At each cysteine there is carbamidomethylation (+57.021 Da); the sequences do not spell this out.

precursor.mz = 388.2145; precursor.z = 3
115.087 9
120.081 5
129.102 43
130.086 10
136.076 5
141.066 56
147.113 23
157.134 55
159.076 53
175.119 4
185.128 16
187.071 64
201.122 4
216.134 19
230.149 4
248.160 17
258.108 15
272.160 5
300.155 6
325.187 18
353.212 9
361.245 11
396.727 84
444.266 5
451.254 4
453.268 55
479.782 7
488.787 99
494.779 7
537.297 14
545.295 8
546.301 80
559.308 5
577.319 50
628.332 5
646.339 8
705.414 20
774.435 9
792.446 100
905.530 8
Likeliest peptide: ADAISKSELTK (prob. 0.99)
Modifications: none | Calculated monoisotopic mass: 1161.6241 Da | Matched intensity: 87% | Backbone bonds with an ion: 9 of 10 | Order taken from the database: S7-E8
Explained peaks: 792.446 is y(7), 488.787 is y(9) 2+, 396.727 is y(7) 2+, 546.301 is y(10) 2+, 187.071 is b(2), 453.268 is y(8) 2+, 157.134 is AI-CO internal, 159.076 is a(2), 577.319 is y(5), 129.102 is y(1)-H2O, 147.113 is y(1), 705.414 is y(6), 216.134 is SK internal, 248.160 is y(2), 185.128 is AI internal, 258.108 is b(3), 537.297 is y(10)-H2O 2+, 361.245 is y(3), 130.086 is y(1)-NH3, 774.435 is y(7)-H2O, 353.212 is y(6) 2+, 905.530 is y(8), 479.782 is y(9)-H2O 2+, 300.155 is DAI internal, 559.308 is y(5)-H2O, 272.160 is AIS internal, 444.266 is y(8)-H2O 2+, 201.122 is IS internal, 230.149 is y(2)-H2O

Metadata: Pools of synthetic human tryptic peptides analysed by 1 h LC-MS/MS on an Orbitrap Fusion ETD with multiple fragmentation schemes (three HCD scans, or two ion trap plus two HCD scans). Experimental condition: run type: standard. Fragmentation used: HCD. Origin: chemical peptide synthesis.